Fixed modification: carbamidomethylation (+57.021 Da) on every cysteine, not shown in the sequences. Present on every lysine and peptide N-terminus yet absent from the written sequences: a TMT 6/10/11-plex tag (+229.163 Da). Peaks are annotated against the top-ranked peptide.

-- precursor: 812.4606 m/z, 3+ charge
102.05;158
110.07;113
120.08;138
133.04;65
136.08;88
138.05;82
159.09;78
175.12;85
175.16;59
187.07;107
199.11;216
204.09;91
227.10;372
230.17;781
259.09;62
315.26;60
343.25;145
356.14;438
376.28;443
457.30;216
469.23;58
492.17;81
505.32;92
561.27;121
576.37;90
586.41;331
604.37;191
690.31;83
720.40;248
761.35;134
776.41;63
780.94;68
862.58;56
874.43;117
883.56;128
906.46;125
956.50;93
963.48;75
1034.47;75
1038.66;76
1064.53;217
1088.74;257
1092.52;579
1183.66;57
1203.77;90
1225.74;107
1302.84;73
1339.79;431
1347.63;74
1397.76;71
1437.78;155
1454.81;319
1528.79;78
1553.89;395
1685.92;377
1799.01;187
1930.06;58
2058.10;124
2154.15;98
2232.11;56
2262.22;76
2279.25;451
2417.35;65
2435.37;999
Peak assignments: y1 +K (376.28), y2 +E (505.32), y3 +K (862.58), y5 +LL (1088.74), y6 +D (1203.77), y7 +V (1302.84), b3 +SED (561.27), b4 +E (690.31), b5 +A (761.35), b6 +L (874.43), b7 +C (1034.47), b10 +VVD (1347.63), precursor (2435.37), immonium E (102.05), immonium C(cam) (133.04), cleaved tag (230.17)
Assignment: SEDEALCVVDLLKEK, strong, 90%
PTMs: only the fixed ones; Formula: C98[13C]12H186N21[15N]3O34S; Error: +0.1 ppm; Cleavages seen: 11 of 14; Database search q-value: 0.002; From protein: Kinectin (KTN1, Q86UP2); Residues whose order the peaks leave open: S1-D3

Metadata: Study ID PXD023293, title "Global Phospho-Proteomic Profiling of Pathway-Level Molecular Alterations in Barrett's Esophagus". The material is from Homo sapiens. Sample conditions: material: esophageal biopsy; multiplexed: Barrett's esophagus, paired adjacent normal and non-Barrett's control biopsies. Proteins were subjected to digestion with trypsin. Mass spectrometer used: Q Exactive HF-X. Fragments with a clear isotope pattern were recalculated as singly charged ions.